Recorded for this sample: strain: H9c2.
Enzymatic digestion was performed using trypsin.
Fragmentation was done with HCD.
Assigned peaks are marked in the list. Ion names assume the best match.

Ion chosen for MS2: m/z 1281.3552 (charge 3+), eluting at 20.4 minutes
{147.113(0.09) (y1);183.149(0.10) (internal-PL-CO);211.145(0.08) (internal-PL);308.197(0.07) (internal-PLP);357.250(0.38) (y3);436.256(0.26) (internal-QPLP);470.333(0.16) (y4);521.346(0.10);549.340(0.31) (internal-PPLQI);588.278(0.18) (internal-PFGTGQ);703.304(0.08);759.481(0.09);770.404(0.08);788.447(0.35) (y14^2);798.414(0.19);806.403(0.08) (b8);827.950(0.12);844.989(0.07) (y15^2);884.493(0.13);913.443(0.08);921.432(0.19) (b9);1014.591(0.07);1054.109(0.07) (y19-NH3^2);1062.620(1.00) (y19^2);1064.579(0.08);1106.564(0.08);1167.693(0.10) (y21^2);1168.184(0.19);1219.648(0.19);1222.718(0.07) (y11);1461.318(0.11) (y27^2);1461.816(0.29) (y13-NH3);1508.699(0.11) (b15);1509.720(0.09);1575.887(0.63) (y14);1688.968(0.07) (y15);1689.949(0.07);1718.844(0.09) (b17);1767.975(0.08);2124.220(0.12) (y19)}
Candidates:
#1 LSSSFGNLDPFGTGQPLPPLQIPQQTSQHSIVLPLK	probable, 90%
Neutral mass: 3841.044 Da
Stretches of unproven order: L1-L8, P10-Q15, P16-L17, P18-Q21, P23-Q25, T26-V32, P34-L35